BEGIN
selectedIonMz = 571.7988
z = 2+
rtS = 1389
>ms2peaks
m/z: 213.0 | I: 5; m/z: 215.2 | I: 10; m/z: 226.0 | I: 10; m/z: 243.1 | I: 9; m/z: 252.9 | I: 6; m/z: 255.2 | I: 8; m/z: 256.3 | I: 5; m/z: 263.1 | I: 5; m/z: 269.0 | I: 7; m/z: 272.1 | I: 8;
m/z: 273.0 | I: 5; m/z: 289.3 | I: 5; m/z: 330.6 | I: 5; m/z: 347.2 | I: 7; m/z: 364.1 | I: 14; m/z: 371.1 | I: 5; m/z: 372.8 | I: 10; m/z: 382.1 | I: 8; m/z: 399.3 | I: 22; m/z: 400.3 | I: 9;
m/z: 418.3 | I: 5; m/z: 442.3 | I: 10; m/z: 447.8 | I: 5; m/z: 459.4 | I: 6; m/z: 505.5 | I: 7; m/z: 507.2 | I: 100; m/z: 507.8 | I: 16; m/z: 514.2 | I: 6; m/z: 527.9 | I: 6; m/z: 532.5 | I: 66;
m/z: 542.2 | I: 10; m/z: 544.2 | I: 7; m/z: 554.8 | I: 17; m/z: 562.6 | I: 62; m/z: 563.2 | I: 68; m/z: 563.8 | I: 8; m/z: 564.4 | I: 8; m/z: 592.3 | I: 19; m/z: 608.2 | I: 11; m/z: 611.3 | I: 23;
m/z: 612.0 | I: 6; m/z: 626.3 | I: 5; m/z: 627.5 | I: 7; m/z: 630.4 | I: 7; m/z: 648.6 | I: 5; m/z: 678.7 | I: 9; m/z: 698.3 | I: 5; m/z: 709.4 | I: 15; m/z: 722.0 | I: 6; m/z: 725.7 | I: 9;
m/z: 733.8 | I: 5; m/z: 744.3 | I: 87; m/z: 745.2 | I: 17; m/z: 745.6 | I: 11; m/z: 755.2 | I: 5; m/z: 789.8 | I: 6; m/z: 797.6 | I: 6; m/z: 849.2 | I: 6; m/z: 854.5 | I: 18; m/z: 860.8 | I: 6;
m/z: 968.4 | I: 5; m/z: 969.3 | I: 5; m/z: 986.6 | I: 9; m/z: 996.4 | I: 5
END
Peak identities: 507.2 (y9++); 744.3 (y7); 532.5 (y5); 562.6 (prec-H2O++); 611.3 (b5); 399.3 (b3); 854.5 (b8); 745.2 (y7 isotope); 215.2 (a2); 372.8 (y7++); 243.1 (b2); 272.1 (y2-NH3); 382.1 (b3-NH3); 514.2 (y5-H2O); 968.4 (b9); 289.3 (y2); 698.3 (b6)
Best match: ELRPDSGVNR, 0.99
Modifications: none
Elemental formula: C46H79N17O17
Share of listed intensity explained: 52%
Cleavages seen: 7 of 9
Measured neutral mass: 1141.583 Da
Specificity: one end was not made by the enzyme

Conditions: The sample comes from Arabidopsis thaliana. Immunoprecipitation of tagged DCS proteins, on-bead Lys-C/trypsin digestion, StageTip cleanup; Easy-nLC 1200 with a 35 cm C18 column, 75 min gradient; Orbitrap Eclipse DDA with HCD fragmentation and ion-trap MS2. Sample details: genotype: DCS5 overexpression (YFP tag); treatment: immunoprecipitation bait DCS5 (YFP tag). Cleaved with trypsin. Fragmentation = HCD. Expect fragment mass errors of up to 0.5 m/z.